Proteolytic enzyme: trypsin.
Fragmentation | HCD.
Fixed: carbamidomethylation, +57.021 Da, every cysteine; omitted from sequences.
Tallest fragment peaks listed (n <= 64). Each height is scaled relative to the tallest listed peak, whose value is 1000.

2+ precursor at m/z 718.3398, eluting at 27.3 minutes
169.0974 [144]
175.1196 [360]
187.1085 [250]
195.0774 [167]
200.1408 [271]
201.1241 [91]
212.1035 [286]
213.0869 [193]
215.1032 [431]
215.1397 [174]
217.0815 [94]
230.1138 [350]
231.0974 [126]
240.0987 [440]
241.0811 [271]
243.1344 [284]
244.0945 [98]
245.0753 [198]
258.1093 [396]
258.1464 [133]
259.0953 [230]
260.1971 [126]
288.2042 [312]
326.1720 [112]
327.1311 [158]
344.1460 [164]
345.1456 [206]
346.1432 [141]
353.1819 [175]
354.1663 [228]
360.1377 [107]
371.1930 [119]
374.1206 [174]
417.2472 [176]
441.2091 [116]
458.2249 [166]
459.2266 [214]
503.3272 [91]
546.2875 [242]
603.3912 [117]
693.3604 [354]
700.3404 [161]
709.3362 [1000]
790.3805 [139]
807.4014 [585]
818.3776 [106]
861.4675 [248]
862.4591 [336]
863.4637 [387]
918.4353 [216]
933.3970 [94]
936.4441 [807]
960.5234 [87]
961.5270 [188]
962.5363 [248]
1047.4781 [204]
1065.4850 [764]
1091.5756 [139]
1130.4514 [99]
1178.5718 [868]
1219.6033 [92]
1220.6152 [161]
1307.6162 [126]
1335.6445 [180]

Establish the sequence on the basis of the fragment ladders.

Precursor at m/z 718.3398 and 2+, hence neutral mass 1434.665 Da.

With water plus a proton (19.018) as the starting point, the y ladder from the C-terminus reads:
y1 175.1196: +156.1018 = R
y2 288.2042: +113.0846 = L/I
y3 417.2472: +129.0430 = E
y4 546.2875: +129.0403 = E
y5 693.3604: +147.0729 = F
y6 807.4014: +114.0410 = N
y7 936.4441: +129.0427 = E
y8 1065.4850: +129.0409 = E
y9 1178.5718: +113.0868 = L/I
y10 1307.6162: +129.0444 = E
Spacing between the final y ion and MH+: 128.06 = Q

Beginning at a proton (1.007), read the b ions from the N-terminus:
b2 258.1093: +257.1020 = a gap that could be A + W, or C(+57.02) + P, or E + Q
b3 371.1930: +113.0837 = L/I

The peptide comes out as QELEENFEELR, calculated mass 1434.663 Da. Telling L from I takes more than these masses.

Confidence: secure
Ion assignments:
ion	m/z
precursor-H2O(2+)	709.3362
y_9	1178.5718
y_7	936.4441
y_8	1065.4850
y_6	807.4014
b_2-H2O	240.0987
b_2	258.1093
y_1	175.1196
y_5	693.3604
a_2	230.1138
y_2	288.2042
internal-EL	243.1344
b_2-NH3	241.0811
y_4	546.2875
internal-EE	259.0953
b_3-NH3	354.1663
y_7-H2O	918.4353
y_8-H2O	1047.4781
y_3	417.2472
b_3-H2O	353.1819
internal-EL-CO	215.1397
y_6-NH3	790.3805
y_10	1307.6162
internal-EE-CO	231.0974
b_3	371.1930
internal-EN	244.0945